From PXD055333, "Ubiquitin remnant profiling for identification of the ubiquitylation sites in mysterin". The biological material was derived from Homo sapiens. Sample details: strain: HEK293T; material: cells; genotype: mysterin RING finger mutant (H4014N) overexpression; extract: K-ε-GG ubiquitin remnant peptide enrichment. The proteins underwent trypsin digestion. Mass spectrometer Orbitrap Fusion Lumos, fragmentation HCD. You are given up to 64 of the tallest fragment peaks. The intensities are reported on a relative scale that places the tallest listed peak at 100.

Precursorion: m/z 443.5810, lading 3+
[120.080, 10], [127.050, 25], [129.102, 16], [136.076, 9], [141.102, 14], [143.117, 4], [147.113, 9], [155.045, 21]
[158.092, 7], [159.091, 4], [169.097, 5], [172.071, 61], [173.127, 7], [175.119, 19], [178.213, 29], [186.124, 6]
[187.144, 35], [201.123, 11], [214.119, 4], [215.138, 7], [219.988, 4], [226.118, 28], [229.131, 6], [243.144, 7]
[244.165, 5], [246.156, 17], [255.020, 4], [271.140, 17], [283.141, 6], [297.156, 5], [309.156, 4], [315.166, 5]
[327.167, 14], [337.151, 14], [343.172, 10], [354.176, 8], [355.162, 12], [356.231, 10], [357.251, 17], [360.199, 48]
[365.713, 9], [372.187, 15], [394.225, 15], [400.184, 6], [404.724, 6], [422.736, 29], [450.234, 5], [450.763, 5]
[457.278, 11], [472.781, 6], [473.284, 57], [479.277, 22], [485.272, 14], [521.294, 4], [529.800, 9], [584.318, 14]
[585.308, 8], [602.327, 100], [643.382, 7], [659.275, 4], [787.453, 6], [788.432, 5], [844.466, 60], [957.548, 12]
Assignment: GNVTLK(gg)ELNAR
Certainty: 99%
Modified residues: a diglycine remnant of ubiquitin on K6 | Formula: C55H97N19O19 | Theoretical neutral mass: 1327.7208 Da | Precursor error: +0.3 ppm | Intensity explained: 69% | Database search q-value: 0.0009 | From protein: Small COPII coat GTPase SAR1A (SAR1A, Q9NR31) | Precursor neutral mass: 1327.721 Da | Order not fixed by the main ion series: G1-N2
Peak labels: 155.045: b2-NH3 | 158.092: y1-NH3 | 172.071: b2 | 173.127: internal VT-CO | 175.119: y1 | 186.124: internal NV-CO | 187.144: internal TL-CO | 201.123: internal VT | 214.119: internal NV | 215.138: internal TL | 229.131: y2-NH3 | 243.144: a3 | 246.156: y2 | 271.140: b3 | 297.156: internal NVT-H2O | 315.166: internal NVT | 343.172: y3-NH3 | 354.176: b4-H2O | 355.162: b4-NH3 | 356.231: internal LK(gg) | 360.199: y3 | 372.187: b4 | 422.736: y6 2+ | 457.278: a5 | 473.284: y4 | 479.277: y7 2+ | 485.272: b5 | 521.294: y8-NH3 2+ | 529.800: y8 2+ | 584.318: y5-H2O | 602.327: y5 | 844.466: y6 | 957.548: y7